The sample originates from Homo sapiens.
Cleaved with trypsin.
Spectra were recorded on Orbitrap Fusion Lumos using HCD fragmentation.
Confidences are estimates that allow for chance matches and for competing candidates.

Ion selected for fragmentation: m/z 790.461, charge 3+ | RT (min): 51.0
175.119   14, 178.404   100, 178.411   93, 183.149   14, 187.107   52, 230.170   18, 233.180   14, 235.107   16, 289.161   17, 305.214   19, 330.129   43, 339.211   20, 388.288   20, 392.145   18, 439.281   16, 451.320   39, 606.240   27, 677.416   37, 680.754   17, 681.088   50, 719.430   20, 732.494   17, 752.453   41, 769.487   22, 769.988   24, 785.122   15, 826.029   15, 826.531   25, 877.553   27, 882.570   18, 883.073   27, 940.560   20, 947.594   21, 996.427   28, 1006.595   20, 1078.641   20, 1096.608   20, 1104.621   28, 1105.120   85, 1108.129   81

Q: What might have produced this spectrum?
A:
* DVDFELIK(tmtpro)VEGK(tmtpro)VGGR [firm]

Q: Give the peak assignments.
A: 175.119 y1; 187.107 a2; 289.161 y3; 305.214 tag ion; 330.129 b3; 392.145 DFE internal; 439.281 y6^2+; 606.240 b5; 680.754 y13^3+; 769.487 y9^2+; 769.988 y9^2+ iso1; 826.029 y10^2+; 826.531 y10^2+ iso1; 877.553 y6; 882.570 y11^2+; 883.073 y11^2+ iso1; 1006.595 y7